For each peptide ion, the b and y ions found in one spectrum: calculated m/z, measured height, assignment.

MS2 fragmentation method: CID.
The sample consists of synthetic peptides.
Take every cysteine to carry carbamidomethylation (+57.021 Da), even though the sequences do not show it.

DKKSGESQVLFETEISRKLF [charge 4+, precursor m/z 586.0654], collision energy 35
166.086/1 (y1)
172.764/1 (b5+++)
188.460/1 (y4+++)
204.136/1 (y3++)
215.778/2 (b6+++)
230.132/1 (b4++)
244.129/2 (b2)
244.789/2 (b7+++)
255.166/1 (y6+++)
279.170/4 (y2)
282.187/1 (y4++)
287.475/1 (b8+++)
298.180/1 (y7+++)
323.164/1 (b6++)
325.703/1 (y5++)
358.193/3 (b10+++)
366.680/3 (b7++)
372.224/3 (b3)
382.245/6 (y6++)
407.215/3 (b11+++)
407.265/3 (y3)
430.709/7 (b8++)
446.766/3 (y7++)
459.256/2 (b4)
461.594/5 (y11+++)
480.243/13 (b9++)
494.617/5 (y12+++)
497.290/14 (y8++)
516.278/3 (b5)
526.926/1 (b14+++)
536.785/10 (b10++)
537.303/14 (y13+++)
561.811/19 (y9++)
563.366/7 (y4)
566.314/8 (y14+++)
593.632/1 (b16+++)
609.328/7 (y15+++)
610.320/6 (b11++)
628.335/1 (y16+++)
635.346/43 (y10++)
645.320/8 (b6)
645.665/8 (b17+++)
650.398/8 (y5)
674.841/4 (b12++)
688.364/5 (b18+++)
691.888/100 (y11++)
700.044/16 (y18+++)
726.058/9 (b19+++)
732.352/9 (b7)
741.422/56 (y12++)
742.742/11 (y19+++)
763.482/7 (y6)
789.886/3 (b14++)
805.451/8 (y13++)
846.428/1 (b15++)
848.967/6 (y14++)
860.411/7 (b8)
889.944/1 (b16++)
892.525/3 (y7)
913.488/1 (y15++)
959.479/4 (b9)
967.995/1 (b17++)
985.515/1 (y17++)
993.573/3 (y8)
1032.042/1 (b18++)
1072.563/1 (b10)
1088.584/1 (b19++)
1122.615/1 (y9)
1219.632/1 (b11)
1269.684/1 (y10)
1348.674/1 (b12)

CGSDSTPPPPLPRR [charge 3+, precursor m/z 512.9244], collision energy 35
166.114/1 (y2++)
175.119/7 (y1)
214.640/3 (y3++)
218.059/16 (b2)
271.182/1 (y4++)
305.091/16 (b3)
331.220/3 (y2)
368.235/32 (y6++)
416.761/33 (y7++)
420.118/35 (b4)
428.273/16 (y3)
507.150/100 (b5)
541.357/9 (y4)
559.327/59 (y10++)
608.198/16 (b6)
616.841/65 (y11++)
638.410/20 (y5)
660.357/100 (y12++)
688.868/27 (y13++)
705.251/8 (b7)
735.462/12 (y6)
802.304/2 (b8)
832.515/4 (y7)
929.568/1 (y8)
1206.546/1 (b12)

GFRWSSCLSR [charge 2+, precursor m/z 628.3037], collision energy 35
175.119/1 (y1)
205.097/2 (b2)
262.151/2 (y2)
311.652/1 (y5++)
317.658/1 (b5++)
355.169/1 (y6++)
361.174/7 (b6++)
361.198/7 (b3)
375.235/2 (y3)
441.190/1 (b7++)
448.208/1 (y7++)
526.259/3 (y8++)
535.266/4 (y4)
541.248/1 (b9++)
547.278/2 (b4)
599.793/100 (y9++)
622.298/7 (y5)
634.310/1 (b5)
709.330/18 (y6)
721.342/3 (b6)
881.372/5 (b7)
895.409/29 (y7)
994.456/7 (b8)
1051.510/1 (y8)
1081.488/8 (b9)
1198.579/1 (y9)

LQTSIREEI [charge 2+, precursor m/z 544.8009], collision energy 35
242.150/37 (b2)
261.145/1 (y2)
330.190/1 (y5++)
343.198/10 (b3)
350.211/1 (b6++)
390.187/1 (y3)
424.230/1 (y7++)
430.230/2 (b4)
479.254/49 (b8++)
488.259/8 (y8++)
659.372/7 (y5)
699.415/5 (b6)
746.404/22 (y6)
828.457/5 (b7)
847.452/100 (y7)
957.500/6 (b8)
975.511/1 (y8)

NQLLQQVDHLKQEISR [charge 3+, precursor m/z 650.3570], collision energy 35
188.121/1 (y3++)
243.109/17 (b2)
252.642/1 (y4++)
262.151/2 (y2)
316.672/1 (y5++)
356.193/18 (b3)
375.235/5 (y3)
437.261/3 (y7++)
469.277/14 (b4)
504.278/9 (y4)
505.791/11 (y8++)
538.778/4 (b9++)
563.304/17 (y9++)
595.320/7 (b10++)
597.336/13 (b5)
612.838/18 (y10++)
632.336/92 (y5)
659.367/2 (b11++)
676.868/20 (y11++)
723.397/6 (b12++)
725.394/4 (b6)
740.897/41 (y12++)
760.431/6 (y6)
787.918/4 (b13++)
797.439/100 (y13++)
824.462/9 (b7)
844.460/5 (b14++)
853.981/79 (y14++)
873.515/3 (y7)
887.976/4 (b15++)
939.489/3 (b8)
1010.574/3 (y8)
1076.548/2 (b9)
1125.601/2 (y9)
1189.632/2 (b10)
1317.727/1 (b11)

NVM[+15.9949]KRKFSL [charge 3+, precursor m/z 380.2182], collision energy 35
132.102/4 (y1)
214.119/4 (b2)
219.134/2 (y2)
245.128/1 (b4++)
325.703/5 (y5++)
361.154/1 (b3)
387.226/1 (b6++)
389.750/4 (y6++)
463.268/100 (y7++)
489.249/8 (b4)
494.297/4 (y4)
504.276/19 (b8++)
512.802/34 (y8++)
645.350/1 (b5)
650.398/1 (y5)
773.445/1 (b6)
778.493/1 (y6)

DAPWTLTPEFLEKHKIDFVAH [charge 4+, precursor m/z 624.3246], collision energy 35
187.071/3 (b2)
227.114/1 (y2)
237.129/1 (y4++)
277.157/1 (y7+++)
284.124/6 (b3)
322.843/1 (y8+++)
326.182/1 (y3)
351.184/1 (y6++)
365.542/3 (y9+++)
408.556/1 (y10+++)
415.232/1 (y7++)
446.251/1 (y11+++)
470.203/3 (b4)
473.251/1 (y4)
483.761/3 (y8++)
495.273/3 (y12+++)
538.288/1 (y13+++)
547.809/2 (y9++)
570.638/14 (y14+++)
571.251/7 (b5)
588.278/3 (y5)
612.330/1 (y10++)
636.340/3 (b16+++)
668.872/4 (y11++)
674.683/2 (b17+++)
684.335/4 (b6)
701.362/2 (y6)
723.705/1 (b18+++)
737.725/58 (y18+++)
770.076/100 (y19+++)
785.383/2 (b7)
793.755/1 (y20+++)
806.928/1 (y13++)
829.457/1 (y7)
833.417/1 (b14++)
855.454/2 (y14++)
882.436/1 (b8)
897.465/1 (b15++)
905.978/3 (y15++)
954.007/1 (b16++)
962.520/1 (y16++)
966.516/1 (y8)
1011.478/1 (b9)
1011.520/1 (b17++)
1013.044/2 (y17++)
1085.054/1 (b18++)
1094.611/1 (y9)
1106.083/1 (y18++)
1223.653/1 (y10)
1271.631/1 (b11)
1400.673/1 (b12)

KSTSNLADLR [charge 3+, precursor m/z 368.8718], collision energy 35
159.095/1 (b3++)
175.119/3 (y1)
202.119/6 (y3++)
216.134/1 (b2)
237.637/26 (y4++)
259.632/4 (b5++)
288.203/11 (y2)
294.179/9 (y5++)
316.174/72 (b6++)
317.182/3 (b3)
351.693/97 (b7++)
394.717/1 (y7++)
403.230/93 (y3)
404.214/27 (b4)
409.206/8 (b8++)
445.241/1 (y8++)
465.748/2 (b9++)
474.267/100 (y4)
488.757/7 (y9++)
518.257/42 (b5)
587.351/5 (y5)
631.341/24 (b6)
702.378/1 (b7)

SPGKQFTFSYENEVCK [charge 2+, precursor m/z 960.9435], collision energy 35
307.143/10 (y2)
370.208/9 (b4)
406.212/9 (y3)
447.229/1 (b8++)
498.267/10 (b5)
514.721/1 (y8++)
535.254/4 (y4)
572.277/1 (b10++)
588.255/1 (y9++)
645.336/16 (b6)
649.297/20 (y5)
693.820/2 (b12++)
712.314/1 (y11++)
746.383/14 (b7)
758.341/2 (b13++)
776.343/2 (y12++)
778.340/14 (y6)
807.875/2 (b14++)
840.390/37 (y13++)
868.901/100 (y14++)
887.891/8 (b15++)
893.452/27 (b8)
917.427/26 (y15++)
941.403/19 (y7)
980.484/8 (b9)
1028.435/46 (y8)
1143.547/12 (b10)
1175.504/38 (y9)
1272.589/14 (b11)
1276.551/43 (y10)
1386.632/6 (b12)
1423.620/48 (y11)
1515.675/10 (b13)
1551.678/27 (y12)
1614.743/18 (b14)
1679.773/1 (y13)
1736.795/4 (y14)
1774.774/2 (b15)